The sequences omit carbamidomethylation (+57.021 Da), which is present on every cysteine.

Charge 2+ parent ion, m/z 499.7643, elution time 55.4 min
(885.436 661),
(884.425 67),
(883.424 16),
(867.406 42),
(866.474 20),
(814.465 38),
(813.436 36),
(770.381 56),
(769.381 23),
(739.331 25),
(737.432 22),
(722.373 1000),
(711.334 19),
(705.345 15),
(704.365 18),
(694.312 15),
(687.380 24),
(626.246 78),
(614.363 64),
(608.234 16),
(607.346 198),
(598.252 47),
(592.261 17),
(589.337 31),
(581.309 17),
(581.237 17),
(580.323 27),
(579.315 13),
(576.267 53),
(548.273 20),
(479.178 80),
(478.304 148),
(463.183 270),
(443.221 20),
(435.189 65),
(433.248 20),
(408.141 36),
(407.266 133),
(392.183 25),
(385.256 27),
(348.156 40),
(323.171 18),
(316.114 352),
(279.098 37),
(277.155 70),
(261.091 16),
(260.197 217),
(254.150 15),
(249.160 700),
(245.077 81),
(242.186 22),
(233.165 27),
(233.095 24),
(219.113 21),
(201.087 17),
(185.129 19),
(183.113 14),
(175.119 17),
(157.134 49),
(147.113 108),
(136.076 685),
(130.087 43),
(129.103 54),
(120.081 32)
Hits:
1) LYDEAFIK	almost certain, 99%
Modifications: none
Molecular formula: C48H71N9O14
Monoisotopic mass: 997.5120 Da
Bonds covered: 7 of 7
Measured neutral mass: 997.514 Da
Order not fixed by the main ion series: none
Assigned peaks:
y1: 147.113
y2: 260.197
y3: 407.266
y4: 478.304
y5: 607.346
y6: 722.373
y7: 885.436
y7^2+: 443.221
b2: 277.155
b3: 392.183
b5: 592.261
b6: 739.331
y1-H2O: 129.103
y1-NH3: 130.087
y2-H2O: 242.186
y5-H2O: 589.337
y6-H2O: 704.365
y6-NH3: 705.345
a2: 249.160
a6: 711.334
EA internal: 201.087
AF internal: 219.113
DE internal: 245.077
YD internal: 279.098
DEA internal: 316.114
EAF internal: 348.156
YDE internal: 408.141
DEAF internal: 463.183
YDEA internal: 479.178
F immonium: 120.081
Y immonium: 136.076

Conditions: Organism of origin: Moorella thermoacetica ATCC 39073. Sample conditions: strain: ATCC 39073. Digest: trypsin. Instrument = Orbitrap Fusion Lumos; fragmentation = HCD.